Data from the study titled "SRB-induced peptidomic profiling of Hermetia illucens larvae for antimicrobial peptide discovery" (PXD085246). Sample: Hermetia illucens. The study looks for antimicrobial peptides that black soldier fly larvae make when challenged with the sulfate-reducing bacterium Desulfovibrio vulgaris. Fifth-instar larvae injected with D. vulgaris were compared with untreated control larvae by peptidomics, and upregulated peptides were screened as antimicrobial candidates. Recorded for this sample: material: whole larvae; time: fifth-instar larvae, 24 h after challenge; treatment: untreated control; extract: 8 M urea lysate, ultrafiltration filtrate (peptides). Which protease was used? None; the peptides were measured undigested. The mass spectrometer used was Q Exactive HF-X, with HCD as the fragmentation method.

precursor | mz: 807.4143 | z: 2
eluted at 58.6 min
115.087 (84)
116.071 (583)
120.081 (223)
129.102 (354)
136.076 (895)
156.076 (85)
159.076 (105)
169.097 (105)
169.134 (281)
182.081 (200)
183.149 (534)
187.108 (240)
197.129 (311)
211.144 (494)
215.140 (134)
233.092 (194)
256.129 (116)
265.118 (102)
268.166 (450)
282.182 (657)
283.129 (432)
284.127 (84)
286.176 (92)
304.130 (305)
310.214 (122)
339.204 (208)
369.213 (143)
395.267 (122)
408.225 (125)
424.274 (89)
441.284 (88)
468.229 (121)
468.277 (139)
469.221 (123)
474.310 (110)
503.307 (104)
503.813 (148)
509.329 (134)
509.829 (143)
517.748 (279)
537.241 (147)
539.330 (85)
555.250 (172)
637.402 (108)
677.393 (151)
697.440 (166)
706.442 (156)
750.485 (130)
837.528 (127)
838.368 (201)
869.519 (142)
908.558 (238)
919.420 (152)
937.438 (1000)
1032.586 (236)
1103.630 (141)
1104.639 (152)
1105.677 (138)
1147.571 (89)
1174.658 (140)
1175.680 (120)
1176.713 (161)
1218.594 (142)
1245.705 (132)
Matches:
- AASHTSPEGVPIALTY - 0.99
PTMs: none | Error: +2.7 ppm | Intensity explained: 41% | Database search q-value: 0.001 | Source protein: Pupal cuticle protein Edg-78E (HERILL_LOCUS13156, A0A7R8V1D0) | Position in protein: 69-84 | Precursor neutral mass: 1612.814 Da | Stretches of unproven order: A1-S6, P7-G9, A13-L14
Ion assignments: a2+ (115.087); immonium Y (136.076); y1+ (182.081); y2-H2O+ (265.118); internal ALT-H2O (268.166); internal PIA (282.182); y2+ (283.129); internal PEG (284.127); internal ALT (286.176); internal VPI (310.214); internal PIAL (395.267); b10++ (469.221); b11++ (517.748); b6-H2O+ (537.241); b6+ (555.250); y6+ (677.393); b9+ (838.368); b10-H2O+ (919.420); b10+ (937.438); b12+ (1147.571)
Probable second peptide in the scan: TAPVAAAYTAPVAARLA, charge 2, m/z 807.46; its peaks: b4+ (369.213); y7+ (697.440); y9+ (869.519); y10+ (1032.586); y12+ (1174.658)